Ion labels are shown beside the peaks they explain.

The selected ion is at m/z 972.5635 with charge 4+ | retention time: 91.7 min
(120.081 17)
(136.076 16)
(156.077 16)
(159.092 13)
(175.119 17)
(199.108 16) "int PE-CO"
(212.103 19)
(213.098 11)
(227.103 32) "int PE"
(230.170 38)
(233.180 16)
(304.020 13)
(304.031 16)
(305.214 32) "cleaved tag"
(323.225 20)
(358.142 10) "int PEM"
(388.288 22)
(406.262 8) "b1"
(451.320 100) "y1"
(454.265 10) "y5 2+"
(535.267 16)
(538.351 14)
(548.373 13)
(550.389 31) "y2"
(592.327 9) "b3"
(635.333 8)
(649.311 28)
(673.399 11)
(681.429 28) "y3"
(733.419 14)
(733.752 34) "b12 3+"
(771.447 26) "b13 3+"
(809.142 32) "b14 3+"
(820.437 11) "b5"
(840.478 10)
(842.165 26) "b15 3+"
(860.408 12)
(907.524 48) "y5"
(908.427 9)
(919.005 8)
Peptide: [TMTpro]-TADLDK[TMTpro]EVNK[TMTpro]GDILVVATGQPEMVK[TMTpro]
Assignment confidence: highly likely
Competing matches: nothing close
PTMs: a TMTpro tag on the N-terminus, a TMTpro tag on K6, a TMTpro tag on K10 and a TMTpro tag on K25
Molecular formula: C147[13C]28H296N34[15N]8O52S
Theoretical neutral mass: 3886.2232 Da
Precursor mass error: +0.4 ppm
Matched intensity: 55%
Cleavages seen: 11 of 24
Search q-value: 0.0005
Protein match: C-1-tetrahydrofolate synthase, cytoplasmic (Mthfd1, P27653)
Residues: 199-223
Taxon: Rattus norvegicus

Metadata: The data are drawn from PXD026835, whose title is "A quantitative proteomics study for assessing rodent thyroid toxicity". Taxonomy: Rattus norvegicus. Sample details: strain: Wistar (RjHan:WI), male; material: liver; fraction: 2. Proteolysis was carried out with trypsin. Fragmentation: HCD; instrument: Q Exactive HF.